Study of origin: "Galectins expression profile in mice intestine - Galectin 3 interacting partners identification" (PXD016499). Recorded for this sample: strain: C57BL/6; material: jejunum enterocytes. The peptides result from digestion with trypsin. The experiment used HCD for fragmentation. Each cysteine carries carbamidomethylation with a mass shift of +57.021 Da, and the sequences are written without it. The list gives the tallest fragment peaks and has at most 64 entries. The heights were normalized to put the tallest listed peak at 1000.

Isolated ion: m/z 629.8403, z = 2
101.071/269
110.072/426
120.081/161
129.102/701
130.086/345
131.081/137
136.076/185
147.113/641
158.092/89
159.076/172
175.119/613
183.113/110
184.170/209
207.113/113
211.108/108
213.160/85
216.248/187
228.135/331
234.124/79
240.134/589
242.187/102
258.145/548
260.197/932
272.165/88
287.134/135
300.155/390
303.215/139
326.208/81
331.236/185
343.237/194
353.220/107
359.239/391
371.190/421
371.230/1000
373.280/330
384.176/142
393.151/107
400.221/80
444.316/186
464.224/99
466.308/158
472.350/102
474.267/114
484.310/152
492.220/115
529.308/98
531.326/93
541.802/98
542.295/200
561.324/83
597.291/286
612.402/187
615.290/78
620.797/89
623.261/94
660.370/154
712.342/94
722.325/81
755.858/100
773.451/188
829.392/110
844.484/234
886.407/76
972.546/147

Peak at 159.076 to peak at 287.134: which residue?
The residue mass of glutamine (Q) is 128.059, which matches the gap of 128.058.

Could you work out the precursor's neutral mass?
1257.666 Da, calculated as (m/z − 1.00728) × 2.

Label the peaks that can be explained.
101.071 [Q immonium]; 129.102 [y1-18]; 130.086 [y1-17]; 131.081 [a2]; 147.113 [y1]; 159.076 [b2]; 287.134 [b3]; 303.215 [y2]; 531.326 [y4]; 541.802 [y9-18(2+)]; 542.295 [y9-17(2+)]; 660.370 [y5]; 773.451 [y6]; 844.484 [y7]; 972.546 [y8]

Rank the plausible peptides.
{"SAQQALELDRK": 0.99}

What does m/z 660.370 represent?
It is y5 at m/z 660.370: the last 5 residues (ELDRK), charge 1+.

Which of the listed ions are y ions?
y1, y2, y4, y5, y6, y7 and y8.

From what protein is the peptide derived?
Spliceosome associated factor 3, U4/U6 recycling protein (Sart3, Q9JLI8), residues 758 to 768.

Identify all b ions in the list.
b2 and b3.